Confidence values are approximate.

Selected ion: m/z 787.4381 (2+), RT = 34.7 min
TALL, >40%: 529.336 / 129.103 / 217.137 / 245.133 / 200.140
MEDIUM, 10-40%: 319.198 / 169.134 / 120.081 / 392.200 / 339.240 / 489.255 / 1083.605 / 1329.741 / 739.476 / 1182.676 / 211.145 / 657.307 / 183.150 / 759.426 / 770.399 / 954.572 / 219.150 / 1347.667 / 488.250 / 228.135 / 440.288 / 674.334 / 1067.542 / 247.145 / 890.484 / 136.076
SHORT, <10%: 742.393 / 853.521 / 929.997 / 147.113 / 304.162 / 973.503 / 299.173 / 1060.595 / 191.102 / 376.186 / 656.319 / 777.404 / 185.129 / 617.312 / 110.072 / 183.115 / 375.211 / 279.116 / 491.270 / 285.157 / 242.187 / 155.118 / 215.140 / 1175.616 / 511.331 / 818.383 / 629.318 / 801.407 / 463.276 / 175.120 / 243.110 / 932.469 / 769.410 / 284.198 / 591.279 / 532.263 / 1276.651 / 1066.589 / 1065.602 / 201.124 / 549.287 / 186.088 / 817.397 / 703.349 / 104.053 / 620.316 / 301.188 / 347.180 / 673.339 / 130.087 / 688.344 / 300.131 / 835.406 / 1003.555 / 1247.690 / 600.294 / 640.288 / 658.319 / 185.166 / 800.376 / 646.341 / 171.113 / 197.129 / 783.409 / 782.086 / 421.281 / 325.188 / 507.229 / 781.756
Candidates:
  LMFVETNPIPIKTA (0.99)
Elemental formula: C73H120N16O20S; Precursor mass error: +2.0 ppm; Intensity explained: 53%; Protein match: 4-hydroxy-tetrahydrodipicolinate synthase (dapA, Q6LZP8); Species: Methanococcus maripaludis; Peptide ends: one end was not made by the enzyme; Order not fixed by the main ion series: L1-M2, P10-I11, T13-A14
Peak labels: 104.053 immonium M | 120.081 immonium F | 183.150 PI-28 internal | 191.102 y2 | 211.145 PI internal | 217.137 a2 | 219.150 FV-28 internal | 242.187 IK internal | 245.133 b2 | 247.145 FV internal | 279.116 MF internal | 301.188 y3-18 | 319.198 y3 | 325.188 NPI internal | 339.240 PIK internal | 376.186 FVE internal | 392.200 b3 | 421.281 PIPI internal | 440.288 PIKT internal | 463.276 a4 | 491.270 b4 | 507.229 MFVE internal | 511.331 y5-18 | 529.336 y5 | 620.316 b5 | 703.349 b6-18 | 739.476 y7 | 817.397 b7-18 | 818.383 b7-17 | 835.406 b7 | 853.521 y8 | 932.469 b8 | 954.572 y9 | 1065.602 y10-18 | 1066.589 y10-17 | 1083.605 y10 | 1182.676 y11 | 1329.741 y12

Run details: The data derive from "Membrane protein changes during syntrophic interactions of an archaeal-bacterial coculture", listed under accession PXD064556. Organisms in this study: Nitratidesulfovibrio vulgaris str. Hildenborough and Methanococcus maripaludis S2. Experimental condition: treatment: monoculture; material: whole cells; medium: CCMA medium, anaerobic, 37 °C; time: stationary phase. Digest: trypsin. How were the spectra acquired? On Orbitrap Exploris 480, using HCD.